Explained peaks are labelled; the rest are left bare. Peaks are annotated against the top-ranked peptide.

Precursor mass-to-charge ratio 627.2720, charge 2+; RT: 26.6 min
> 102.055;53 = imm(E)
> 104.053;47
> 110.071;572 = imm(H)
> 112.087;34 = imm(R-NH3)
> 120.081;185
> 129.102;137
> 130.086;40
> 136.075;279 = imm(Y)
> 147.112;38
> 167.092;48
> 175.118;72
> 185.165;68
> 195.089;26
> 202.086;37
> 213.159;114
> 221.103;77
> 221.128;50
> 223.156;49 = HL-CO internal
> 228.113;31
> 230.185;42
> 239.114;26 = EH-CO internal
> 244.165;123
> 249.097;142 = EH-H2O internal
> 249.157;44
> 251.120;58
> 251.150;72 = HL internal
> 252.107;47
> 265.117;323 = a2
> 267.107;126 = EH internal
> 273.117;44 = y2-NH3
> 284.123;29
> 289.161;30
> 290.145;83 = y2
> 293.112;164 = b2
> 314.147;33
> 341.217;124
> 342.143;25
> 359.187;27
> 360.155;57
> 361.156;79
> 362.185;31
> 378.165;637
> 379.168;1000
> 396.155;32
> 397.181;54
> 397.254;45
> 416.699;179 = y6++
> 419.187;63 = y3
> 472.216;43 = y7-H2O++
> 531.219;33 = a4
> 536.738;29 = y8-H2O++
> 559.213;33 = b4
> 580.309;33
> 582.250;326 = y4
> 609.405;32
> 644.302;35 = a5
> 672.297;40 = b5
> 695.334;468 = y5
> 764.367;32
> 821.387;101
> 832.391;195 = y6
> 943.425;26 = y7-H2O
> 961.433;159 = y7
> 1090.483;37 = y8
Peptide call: YEEHLYERD
Estimated probability: 99%
Calculated mass: 1252.5360 Da; Cleavages seen: 7 of 8; Protein: Glutathione S-transferase class-mu 26 kDa isozyme (P08515); Taxon: Schistosoma japonicum; Observed mass: 1252.529 Da

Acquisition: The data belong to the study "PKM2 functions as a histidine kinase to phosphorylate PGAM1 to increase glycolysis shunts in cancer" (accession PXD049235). Taxonomy: Homo sapiens. Sample details: strain: A549; material: cells; extract: PGAM1 immunoprecipitate, in-gel digest. Proteins were proteolysed with trypsin. Setup: Q Exactive HF, HCD.